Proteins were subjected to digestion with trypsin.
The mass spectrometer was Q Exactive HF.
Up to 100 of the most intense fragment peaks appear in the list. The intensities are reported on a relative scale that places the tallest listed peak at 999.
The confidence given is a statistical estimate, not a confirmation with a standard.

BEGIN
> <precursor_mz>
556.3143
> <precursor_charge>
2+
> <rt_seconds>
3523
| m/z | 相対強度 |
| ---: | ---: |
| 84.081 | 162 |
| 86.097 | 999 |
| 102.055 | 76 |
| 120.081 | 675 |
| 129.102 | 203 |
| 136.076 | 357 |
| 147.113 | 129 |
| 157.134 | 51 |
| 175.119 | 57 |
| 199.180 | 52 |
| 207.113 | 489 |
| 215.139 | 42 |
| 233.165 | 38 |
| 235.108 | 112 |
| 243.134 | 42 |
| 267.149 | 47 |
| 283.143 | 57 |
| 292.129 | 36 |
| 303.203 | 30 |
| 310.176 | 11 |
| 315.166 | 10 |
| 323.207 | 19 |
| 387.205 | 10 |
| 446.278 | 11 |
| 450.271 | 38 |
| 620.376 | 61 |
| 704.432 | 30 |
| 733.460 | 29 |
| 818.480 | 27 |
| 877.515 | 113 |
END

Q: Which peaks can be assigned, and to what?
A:
- y1, 147.113
- y3, 303.203
- y4, 450.271
- y6, 620.376
- y7, 733.460
- y9, 877.515
- b2, 235.108
- b3, 292.129
- y1-18, 129.102
- a2, 207.113
- int. GSIG, 315.166
- immonium K-17, 84.081
- immonium L/I, 86.097
- immonium F, 120.081

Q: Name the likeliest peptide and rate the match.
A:
1) SFGSIGIFGVK	confident, 99%

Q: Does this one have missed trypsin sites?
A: It has none.

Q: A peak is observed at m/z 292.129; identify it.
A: What appears at m/z 292.129 is b3, namely the first 3 residues (SFG), charge 1+.